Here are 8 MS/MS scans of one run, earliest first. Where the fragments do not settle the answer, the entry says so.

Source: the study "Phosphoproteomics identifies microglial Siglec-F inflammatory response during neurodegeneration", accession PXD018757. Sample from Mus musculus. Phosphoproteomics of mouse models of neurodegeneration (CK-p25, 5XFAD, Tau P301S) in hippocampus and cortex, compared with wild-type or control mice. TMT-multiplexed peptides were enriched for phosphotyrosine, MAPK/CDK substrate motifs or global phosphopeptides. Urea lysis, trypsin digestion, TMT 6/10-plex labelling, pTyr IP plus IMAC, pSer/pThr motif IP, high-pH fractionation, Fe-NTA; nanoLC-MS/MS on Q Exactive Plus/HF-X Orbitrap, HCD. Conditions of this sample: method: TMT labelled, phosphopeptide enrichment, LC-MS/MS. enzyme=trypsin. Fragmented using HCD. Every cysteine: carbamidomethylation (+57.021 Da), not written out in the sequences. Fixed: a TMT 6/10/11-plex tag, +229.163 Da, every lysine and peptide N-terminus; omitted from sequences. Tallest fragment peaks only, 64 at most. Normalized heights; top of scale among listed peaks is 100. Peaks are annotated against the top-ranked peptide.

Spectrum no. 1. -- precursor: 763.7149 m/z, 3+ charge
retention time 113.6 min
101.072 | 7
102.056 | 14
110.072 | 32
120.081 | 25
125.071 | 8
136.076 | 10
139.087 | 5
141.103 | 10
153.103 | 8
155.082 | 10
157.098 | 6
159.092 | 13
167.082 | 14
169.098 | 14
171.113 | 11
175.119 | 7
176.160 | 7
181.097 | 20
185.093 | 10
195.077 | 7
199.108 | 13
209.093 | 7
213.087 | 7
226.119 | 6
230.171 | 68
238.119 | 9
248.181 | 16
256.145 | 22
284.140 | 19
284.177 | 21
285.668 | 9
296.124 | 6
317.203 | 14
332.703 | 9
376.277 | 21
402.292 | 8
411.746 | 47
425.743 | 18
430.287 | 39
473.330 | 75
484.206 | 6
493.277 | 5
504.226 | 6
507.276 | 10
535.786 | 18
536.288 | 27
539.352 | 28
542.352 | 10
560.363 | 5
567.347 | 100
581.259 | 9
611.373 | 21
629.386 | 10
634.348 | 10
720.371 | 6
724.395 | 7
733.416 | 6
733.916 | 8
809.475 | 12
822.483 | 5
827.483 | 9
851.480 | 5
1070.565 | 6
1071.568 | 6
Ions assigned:
m/z 376.277: y1
m/z 473.330: y2
m/z 560.363: y3
m/z 317.203: b1
m/z 430.287: b2
m/z 567.347: b3
m/z 284.177: b3(2+)
m/z 332.703: b4(2+)
m/z 425.743: b5(2+)
m/z 507.276: b6(2+)
m/z 1070.565: b7
m/z 535.786: b7(2+)
m/z 542.352: y3-H2O
m/z 629.386: y4-H3PO4
m/z 827.483: y6-H3PO4
m/z 402.292: a2
m/z 539.352: a3
m/z 157.098: internal SP-CO
m/z 167.082: internal SP-H2O
m/z 171.113: internal GI
m/z 181.097: internal PT-H2O
m/z 185.093: internal SP
m/z 199.108: internal PT
m/z 256.145: internal PW-CO
m/z 284.140: internal PW
m/z 504.226: internal PWYG
m/z 110.072: immonium H
m/z 136.076: immonium Y
m/z 159.092: immonium W
m/z 230.171: cleaved tag
m/z 1071.568: b7+i
Shortlist:
1) SLHPWYGIT(+79.97)PTS(+79.97)SPK: 55%
2) SLHPWYGIT(+79.97)PTSS(+79.97)PK: 30%
3) SLHPWYGIT(+79.97)PT(+79.97)SSPK: 10%
Localization is not certain.

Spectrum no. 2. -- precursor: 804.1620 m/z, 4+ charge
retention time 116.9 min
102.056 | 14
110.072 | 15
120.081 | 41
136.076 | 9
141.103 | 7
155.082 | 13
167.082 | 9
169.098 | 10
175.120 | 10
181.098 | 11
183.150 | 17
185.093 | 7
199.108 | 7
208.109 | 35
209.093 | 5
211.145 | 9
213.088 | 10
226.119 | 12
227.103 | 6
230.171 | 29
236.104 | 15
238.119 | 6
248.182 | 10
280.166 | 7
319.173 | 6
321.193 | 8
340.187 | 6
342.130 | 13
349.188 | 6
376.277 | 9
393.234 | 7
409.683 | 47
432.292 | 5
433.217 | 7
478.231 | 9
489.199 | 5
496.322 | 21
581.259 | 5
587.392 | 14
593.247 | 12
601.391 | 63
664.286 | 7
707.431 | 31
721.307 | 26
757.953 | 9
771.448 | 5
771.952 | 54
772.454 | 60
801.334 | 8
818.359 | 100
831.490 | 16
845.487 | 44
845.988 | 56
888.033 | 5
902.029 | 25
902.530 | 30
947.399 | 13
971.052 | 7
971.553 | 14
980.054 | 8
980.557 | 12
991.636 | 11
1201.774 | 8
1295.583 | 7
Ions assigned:
m/z 175.120: y1
m/z 319.173: y3
m/z 433.217: y4
m/z 593.247: y5
m/z 664.286: y6
m/z 721.307: y7
m/z 818.359: y8
m/z 409.683: y8(2+)
m/z 947.399: y9
m/z 393.234: b1
m/z 432.292: b3(2+)
m/z 991.636: b4
m/z 496.322: b4(2+)
m/z 1201.774: b6
m/z 601.391: b6(2+)
m/z 707.431: b8(2+)
m/z 771.952: b9(2+)
m/z 845.487: b10(2+)
m/z 902.029: b11(2+)
m/z 208.109: y4-H2O(2+)
m/z 801.334: y8-NH3
m/z 980.054: b13-H3PO4(2+)
m/z 155.082: internal PG
m/z 183.150: internal PL-CO
m/z 185.093: internal PD-CO
m/z 199.108: internal EP-CO
m/z 209.093: internal EP-H2O
m/z 211.145: internal PL
m/z 213.088: internal PD
m/z 226.119: internal QP
m/z 227.103: internal EP
m/z 340.187: internal PLE
m/z 342.130: internal PDE
m/z 489.199: internal PDEF
m/z 102.056: immonium E
m/z 120.081: immonium F
m/z 136.076: immonium Y
m/z 230.171: cleaved tag
m/z 772.454: b9(2+)+i
m/z 845.988: b10(2+)+i
m/z 902.530: b11(2+)+i
m/z 980.557: b13-H3PO4(2+)+i
Shortlist:
1) YIKQPLPDEFLSS(+79.97)PLEPGACNGSR: 80%
2) YIKQPLPDEFLS(+79.97)SPLEPGACNGSR: 15%
Localization is not certain.

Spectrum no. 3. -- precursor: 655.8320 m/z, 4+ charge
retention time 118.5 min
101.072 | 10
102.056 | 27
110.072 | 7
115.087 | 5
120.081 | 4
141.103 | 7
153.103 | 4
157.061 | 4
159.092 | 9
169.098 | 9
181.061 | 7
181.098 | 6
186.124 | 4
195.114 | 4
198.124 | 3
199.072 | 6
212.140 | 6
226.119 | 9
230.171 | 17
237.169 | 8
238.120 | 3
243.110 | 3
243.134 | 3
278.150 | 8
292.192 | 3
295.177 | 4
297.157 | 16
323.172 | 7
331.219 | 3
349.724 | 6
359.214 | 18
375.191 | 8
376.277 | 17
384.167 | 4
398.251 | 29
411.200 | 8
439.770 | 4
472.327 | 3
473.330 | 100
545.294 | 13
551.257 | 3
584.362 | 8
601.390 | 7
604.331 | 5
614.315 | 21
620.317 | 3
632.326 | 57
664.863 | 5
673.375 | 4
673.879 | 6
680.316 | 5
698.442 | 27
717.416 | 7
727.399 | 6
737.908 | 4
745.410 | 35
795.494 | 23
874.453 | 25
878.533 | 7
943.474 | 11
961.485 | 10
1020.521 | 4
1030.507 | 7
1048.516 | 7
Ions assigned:
m/z 376.277: y1
m/z 473.330: y2
m/z 237.169: y2(2+)
m/z 601.390: y3
m/z 698.442: y4
m/z 349.724: y4(2+)
m/z 795.494: y5
m/z 398.251: y5(2+)
m/z 359.214: b1
m/z 545.294: b2
m/z 632.326: b3
m/z 745.410: b4
m/z 874.453: b5
m/z 961.485: b6
m/z 1048.516: b7
m/z 584.362: y3-NH3
m/z 878.533: y6-H3PO4
m/z 439.770: y6-H3PO4(2+)
m/z 737.908: y11-H3PO4(2+)
m/z 614.315: b3-H2O
m/z 727.399: b4-H2O
m/z 943.474: b6-H2O
m/z 1030.507: b7-H2O
m/z 331.219: a1
m/z 604.331: a3
m/z 717.416: a4
m/z 1020.521: a7
m/z 141.103: internal PA-CO
m/z 169.098: internal PA
m/z 195.114: internal PP
m/z 198.124: internal PQ-CO
m/z 226.119: internal PQ
m/z 243.110: internal QN
m/z 243.134: internal LE
m/z 297.157: internal PAQ
m/z 323.172: internal PPQ
m/z 411.200: internal PAQN
m/z 101.072: immonium Q
m/z 102.056: immonium E
m/z 159.092: immonium W
m/z 230.171: cleaved tag
Shortlist:
1) EWSLESSPAQNWT(+79.97)PPQPK: 99%

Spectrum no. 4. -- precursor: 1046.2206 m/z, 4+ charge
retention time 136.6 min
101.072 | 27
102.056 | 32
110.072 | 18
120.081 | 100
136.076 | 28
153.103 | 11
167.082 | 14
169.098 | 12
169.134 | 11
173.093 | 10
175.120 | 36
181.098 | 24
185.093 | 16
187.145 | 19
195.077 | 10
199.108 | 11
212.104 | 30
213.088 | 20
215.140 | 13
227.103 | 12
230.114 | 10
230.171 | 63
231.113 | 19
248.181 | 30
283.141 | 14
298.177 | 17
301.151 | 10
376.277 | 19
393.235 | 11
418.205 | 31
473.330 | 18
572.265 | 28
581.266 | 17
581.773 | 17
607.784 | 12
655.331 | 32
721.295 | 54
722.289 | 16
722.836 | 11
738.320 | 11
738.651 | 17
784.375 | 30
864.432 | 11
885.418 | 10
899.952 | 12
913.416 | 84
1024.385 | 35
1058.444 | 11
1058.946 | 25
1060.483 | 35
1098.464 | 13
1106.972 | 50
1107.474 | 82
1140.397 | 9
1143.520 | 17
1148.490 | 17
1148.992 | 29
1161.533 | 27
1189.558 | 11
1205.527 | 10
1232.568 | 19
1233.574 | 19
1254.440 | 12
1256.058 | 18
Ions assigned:
m/z 175.120: y1
m/z 418.205: y3
m/z 721.295: y6
m/z 1024.385: y9
m/z 1254.440: y11
m/z 1058.444: y16(2+)
m/z 1106.972: y17(2+)
m/z 738.320: y17(3+)
m/z 393.235: b1
m/z 655.331: b3
m/z 784.375: b4
m/z 913.416: b5
m/z 1060.483: b6
m/z 1161.533: b7
m/z 1232.568: b8
m/z 1098.464: y17-NH3(2+)
m/z 1148.490: y18-H3PO4(2+)
m/z 1143.520: b7-H2O
m/z 885.418: a5
m/z 173.093: internal TA
m/z 187.145: internal TI-CO
m/z 199.108: internal PE-CO
m/z 212.104: internal QT-H2O
m/z 215.140: internal TI
m/z 227.103: internal PE
m/z 230.114: internal QT
m/z 283.141: internal TAQ-H2O
m/z 301.151: internal TAQ
m/z 101.072: immonium Q
m/z 102.056: immonium E
m/z 120.081: immonium F
m/z 136.076: immonium Y
m/z 230.171: cleaved tag
m/z 738.651: y17(3+)+i
m/z 1058.946: y16(2+)+i
m/z 1107.474: y17(2+)+i
m/z 1148.992: y18-H3PO4(2+)+i
m/z 1233.574: b8+i
Shortlist:
1) YFDEEFTAQTITIT(+79.97)PPEKYDDDGMDGMDNER: 85%
2) YFDEEFTAQT(+79.97)ITITPPEKYDDDGMDGMDNER: 5%
3) YFDEEFTAQTIT(+79.97)ITPPEKYDDDGMDGMDNER: 5%
Localization is not certain.

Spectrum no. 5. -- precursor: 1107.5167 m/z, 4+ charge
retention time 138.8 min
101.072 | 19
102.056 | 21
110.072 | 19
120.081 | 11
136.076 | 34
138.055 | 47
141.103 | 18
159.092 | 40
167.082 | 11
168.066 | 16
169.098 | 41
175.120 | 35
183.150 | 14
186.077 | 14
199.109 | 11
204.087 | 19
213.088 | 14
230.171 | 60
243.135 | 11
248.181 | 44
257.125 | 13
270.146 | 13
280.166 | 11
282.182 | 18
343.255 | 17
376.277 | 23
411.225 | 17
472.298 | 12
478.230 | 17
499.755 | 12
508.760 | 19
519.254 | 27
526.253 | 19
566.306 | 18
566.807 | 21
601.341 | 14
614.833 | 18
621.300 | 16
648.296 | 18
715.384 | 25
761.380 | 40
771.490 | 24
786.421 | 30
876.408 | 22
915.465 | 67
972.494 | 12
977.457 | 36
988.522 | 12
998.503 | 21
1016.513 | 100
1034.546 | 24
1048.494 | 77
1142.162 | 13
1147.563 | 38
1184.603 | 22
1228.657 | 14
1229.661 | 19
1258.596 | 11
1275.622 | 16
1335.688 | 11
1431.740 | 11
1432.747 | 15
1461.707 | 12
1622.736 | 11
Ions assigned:
m/z 175.120: y1
m/z 519.254: y4
m/z 648.296: y5
m/z 761.380: y6
m/z 876.408: y7
m/z 977.457: y8
m/z 1048.494: y9
m/z 1147.563: y10
m/z 1275.622: y11
m/z 1461.707: y12
m/z 343.255: b1
m/z 472.298: b2
m/z 601.341: b3
m/z 715.384: b4
m/z 786.421: b5
m/z 915.465: b6
m/z 1016.513: b7
m/z 1184.603: b9
m/z 1258.596: y11-NH3
m/z 998.503: b7-H2O
m/z 988.522: a7
m/z 141.103: internal PA-CO
m/z 169.098: internal PA
m/z 199.109: internal TP
m/z 243.135: internal LE
m/z 257.125: internal QQ
m/z 270.146: internal TPA
m/z 282.182: internal PAL
m/z 411.225: internal PALE
m/z 526.253: internal PALED
m/z 101.072: immonium Q
m/z 102.056: immonium E
m/z 159.092: immonium W
m/z 230.171: cleaved tag
Shortlist:
1) IEENAETPALEDSLSS(+79.97)PLESQQQCWQVATDIENTER: 50%
2) IEENAETPALEDS(+79.97)LSSPLESQQQCWQVATDIENTER: 20%
3) IEENAETPALEDSLS(+79.97)SPLESQQQCWQVATDIENTER: 15%
4) IEENAETPALEDSLSSPLES(+79.97)QQQCWQVATDIENTER: 15%
Localization is not certain.

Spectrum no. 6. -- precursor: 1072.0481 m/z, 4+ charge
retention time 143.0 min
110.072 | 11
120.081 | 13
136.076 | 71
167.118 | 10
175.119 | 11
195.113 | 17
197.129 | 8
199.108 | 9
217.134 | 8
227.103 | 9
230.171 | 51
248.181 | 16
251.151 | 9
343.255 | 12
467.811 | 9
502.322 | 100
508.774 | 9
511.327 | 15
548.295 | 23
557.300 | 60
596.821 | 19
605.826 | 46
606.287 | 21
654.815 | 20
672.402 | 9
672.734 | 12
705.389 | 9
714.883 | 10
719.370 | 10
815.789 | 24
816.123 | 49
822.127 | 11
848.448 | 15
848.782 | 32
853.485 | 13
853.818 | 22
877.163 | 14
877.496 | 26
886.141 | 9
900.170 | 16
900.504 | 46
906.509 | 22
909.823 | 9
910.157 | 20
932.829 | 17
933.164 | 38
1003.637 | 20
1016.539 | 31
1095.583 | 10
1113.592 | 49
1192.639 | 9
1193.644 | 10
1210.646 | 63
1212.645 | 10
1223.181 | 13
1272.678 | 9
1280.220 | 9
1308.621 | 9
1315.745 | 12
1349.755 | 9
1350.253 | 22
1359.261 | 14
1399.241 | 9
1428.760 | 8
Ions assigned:
m/z 175.119: y1
m/z 606.287: y11(2+)
m/z 1308.621: y12
m/z 654.815: y12(2+)
m/z 343.255: b1
m/z 467.811: b4(2+)
m/z 848.448: b16(3+)
m/z 886.141: b17(3+)
m/z 909.823: b18(3+)
m/z 719.370: y7-H3PO4
m/z 1016.539: y10-H3PO4
m/z 508.774: y10-H3PO4(2+)
m/z 1113.592: y11-H3PO4
m/z 557.300: y11-H3PO4(2+)
m/z 1210.646: y12-H3PO4
m/z 605.826: y12-H3PO4(2+)
m/z 1003.637: b5-H3PO4
m/z 502.322: b5-H3PO4(2+)
m/z 1223.181: b16-H3PO4(2+)
m/z 1399.241: b19-NH3(2+)
m/z 167.118: internal PP-CO
m/z 195.113: internal PP
m/z 199.108: internal PT
m/z 120.081: immonium F
m/z 136.076: immonium Y
m/z 230.171: cleaved tag
m/z 848.782: b16(3+)+i
m/z 910.157: b18(3+)+i
Shortlist:
1) ISKFS(+79.97)PIEEAKDVESDLASYPPPTVS(+79.97)SSLTSR: 20%
2) ISKFS(+79.97)PIEEAKDVESDLASYPPPTVSS(+79.97)SLTSR: 15%
3) ISKFS(+79.97)PIEEAKDVESDLASYPPPTVSSSLTS(+79.97)R: 15%
4) ISKFS(+79.97)PIEEAKDVESDLASYPPPTVSSS(+79.97)LTSR: 15%
Localization is not certain.

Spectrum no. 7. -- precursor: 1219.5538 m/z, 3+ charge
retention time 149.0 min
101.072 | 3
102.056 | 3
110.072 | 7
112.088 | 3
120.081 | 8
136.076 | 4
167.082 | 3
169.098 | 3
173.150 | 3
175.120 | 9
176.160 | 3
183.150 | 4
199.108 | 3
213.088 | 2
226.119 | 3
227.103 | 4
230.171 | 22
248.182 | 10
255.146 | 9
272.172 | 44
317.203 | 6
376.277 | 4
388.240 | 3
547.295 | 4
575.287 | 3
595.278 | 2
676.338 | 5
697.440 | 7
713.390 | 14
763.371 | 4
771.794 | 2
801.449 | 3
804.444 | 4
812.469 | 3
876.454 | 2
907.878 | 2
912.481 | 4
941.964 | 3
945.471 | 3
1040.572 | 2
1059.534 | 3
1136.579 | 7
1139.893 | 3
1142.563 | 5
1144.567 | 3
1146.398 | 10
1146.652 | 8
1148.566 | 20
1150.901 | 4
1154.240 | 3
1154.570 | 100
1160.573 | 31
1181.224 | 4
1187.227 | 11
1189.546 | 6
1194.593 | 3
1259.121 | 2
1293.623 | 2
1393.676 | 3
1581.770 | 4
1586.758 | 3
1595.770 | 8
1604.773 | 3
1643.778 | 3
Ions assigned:
m/z 175.120: y1
m/z 272.172: y2
m/z 801.449: y7
m/z 1059.534: y9
m/z 713.390: y12(2+)
m/z 317.203: b1
m/z 547.295: b3
m/z 676.338: b4
m/z 763.371: b5
m/z 876.454: b6
m/z 255.146: y2-NH3
m/z 912.481: y8-H2O
m/z 804.444: y14-H3PO4(2+)
m/z 1136.579: y20-H3PO4(2+)
m/z 945.471: b7-H3PO4
m/z 1189.546: b9-H3PO4
m/z 102.056: immonium E
m/z 112.088: immonium R-NH3
m/z 120.081: immonium F
m/z 230.171: cleaved tag
Shortlist:
1) STEESLS(+79.97)EDAFTESELS(+79.97)PIREELLSSEPR: 95%

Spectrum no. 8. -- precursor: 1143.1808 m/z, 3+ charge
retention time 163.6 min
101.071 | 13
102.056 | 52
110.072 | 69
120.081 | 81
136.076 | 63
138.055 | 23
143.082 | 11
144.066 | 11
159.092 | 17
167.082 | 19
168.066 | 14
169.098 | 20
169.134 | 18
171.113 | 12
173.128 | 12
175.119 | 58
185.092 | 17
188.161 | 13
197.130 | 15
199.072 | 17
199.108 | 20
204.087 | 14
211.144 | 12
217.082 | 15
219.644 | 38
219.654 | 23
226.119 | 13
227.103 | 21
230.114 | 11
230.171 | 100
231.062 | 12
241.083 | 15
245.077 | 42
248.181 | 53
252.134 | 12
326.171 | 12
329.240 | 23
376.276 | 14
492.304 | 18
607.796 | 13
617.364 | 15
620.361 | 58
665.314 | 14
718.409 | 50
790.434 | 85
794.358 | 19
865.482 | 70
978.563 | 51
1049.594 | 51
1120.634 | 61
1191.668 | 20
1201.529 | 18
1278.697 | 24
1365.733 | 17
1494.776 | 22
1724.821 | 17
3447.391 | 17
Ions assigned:
m/z 175.119: y1
m/z 617.364: y5
m/z 718.409: y6
m/z 865.482: y7
m/z 978.563: y8
m/z 1049.594: y9
m/z 1120.634: y10
m/z 1191.668: y11
m/z 1278.697: y12
m/z 1365.733: y13
m/z 1494.776: y14
m/z 1724.821: y16
m/z 329.240: b1
m/z 492.304: b2
m/z 620.361: b3
m/z 1201.529: b8
m/z 790.434: b5-H3PO4
m/z 143.082: internal AA
m/z 171.113: internal PT-CO
m/z 199.072: internal TD-H2O
m/z 199.108: internal PT
m/z 217.082: internal TD
m/z 230.114: internal QT
m/z 231.062: internal DD
m/z 245.077: internal DE
m/z 101.071: immonium Q
m/z 102.056: immonium E
m/z 120.081: immonium F
m/z 136.076: immonium Y
m/z 230.171: cleaved tag
Shortlist:
1) VYQTS(+79.97)PTDEDEEDDESSAAALFTSELLR: 80%
2) VYQT(+79.97)SPTDEDEEDDESSAAALFTSELLR: 20%
Localization is not certain.